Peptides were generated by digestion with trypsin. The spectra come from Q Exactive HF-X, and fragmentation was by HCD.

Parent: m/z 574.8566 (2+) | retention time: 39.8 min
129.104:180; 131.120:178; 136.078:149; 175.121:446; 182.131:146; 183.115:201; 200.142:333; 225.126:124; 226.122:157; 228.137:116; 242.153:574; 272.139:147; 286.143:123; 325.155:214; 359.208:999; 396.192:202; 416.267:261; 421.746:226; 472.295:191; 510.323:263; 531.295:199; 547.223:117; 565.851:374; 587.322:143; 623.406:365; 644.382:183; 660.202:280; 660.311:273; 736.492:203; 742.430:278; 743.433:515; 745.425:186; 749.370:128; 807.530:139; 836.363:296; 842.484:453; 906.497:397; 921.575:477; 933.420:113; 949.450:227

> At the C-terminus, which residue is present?
R, that is, arginine.

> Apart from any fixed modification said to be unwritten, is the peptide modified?
No modifications to list.

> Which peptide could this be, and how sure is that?
QVNAIIHVVR
ID confidence: 99%

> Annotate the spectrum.
175.121: y(1); 200.142: a(2); 228.137: b(2); 325.155: b(3)-NH3; 396.192: b(4)-NH3; 510.323: y(4); 565.851: parent-H2O²⁺; 623.406: y(5); 736.492: y(6); 807.530: y(7); 921.575: y(8)

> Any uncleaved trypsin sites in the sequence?
None were missed.